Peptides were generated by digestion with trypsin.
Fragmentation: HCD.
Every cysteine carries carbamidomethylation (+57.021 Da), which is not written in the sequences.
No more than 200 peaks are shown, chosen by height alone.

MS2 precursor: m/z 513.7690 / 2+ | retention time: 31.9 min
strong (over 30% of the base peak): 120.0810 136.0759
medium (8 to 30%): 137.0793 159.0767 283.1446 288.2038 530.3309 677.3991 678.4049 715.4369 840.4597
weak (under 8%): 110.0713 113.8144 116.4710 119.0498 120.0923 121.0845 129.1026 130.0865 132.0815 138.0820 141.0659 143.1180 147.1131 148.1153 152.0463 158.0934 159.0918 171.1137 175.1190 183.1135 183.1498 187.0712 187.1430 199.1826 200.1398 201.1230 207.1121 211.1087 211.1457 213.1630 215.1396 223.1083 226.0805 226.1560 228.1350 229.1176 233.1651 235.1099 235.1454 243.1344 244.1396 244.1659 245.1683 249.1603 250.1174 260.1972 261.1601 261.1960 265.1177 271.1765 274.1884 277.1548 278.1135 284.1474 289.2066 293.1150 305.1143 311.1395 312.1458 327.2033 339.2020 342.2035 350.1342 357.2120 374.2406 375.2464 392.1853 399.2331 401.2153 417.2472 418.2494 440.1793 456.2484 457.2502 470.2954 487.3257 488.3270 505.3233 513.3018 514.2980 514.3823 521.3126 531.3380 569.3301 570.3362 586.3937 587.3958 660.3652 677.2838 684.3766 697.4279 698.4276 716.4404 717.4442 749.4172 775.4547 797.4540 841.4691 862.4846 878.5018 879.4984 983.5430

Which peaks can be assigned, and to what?
175.1190: y1 +R
288.2038: y2 +I
417.2472: y3 +E
530.3309: y4 +I
677.3991: y5 +F
339.2020: y5++
840.4597: y6 +Y
456.2484: y7++ +A
187.0712: b2 +DA
350.1342: b3 +Y
158.0934: y1-NH3
271.1765: y2-NH3
399.2331: y3-H2O
660.3652: y5-NH3
159.0767: a2
207.1121: int AY-CO
215.1396: int IE-CO
233.1651: int FI-CO
235.1099: int AY
243.1344: int IE
261.1601: int FI
283.1446: int YF-CO
311.1395: int YF
120.0810: Imm-F
136.0759: Imm-Y
121.0845: Imm-F 13C
137.0793: Imm-Y 13C
138.0820: Imm-Y 13C2
284.1474: int YF-CO 13C
289.2066: y2 13C
312.1458: int YF 13C
418.2494: y3 13C
531.3380: y4 13C
678.4049: y5 13C
841.4691: y6 13C

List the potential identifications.
DAYFIEIR 0.99

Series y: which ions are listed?
y1, y2, y3, y4, y5, y6 and y7.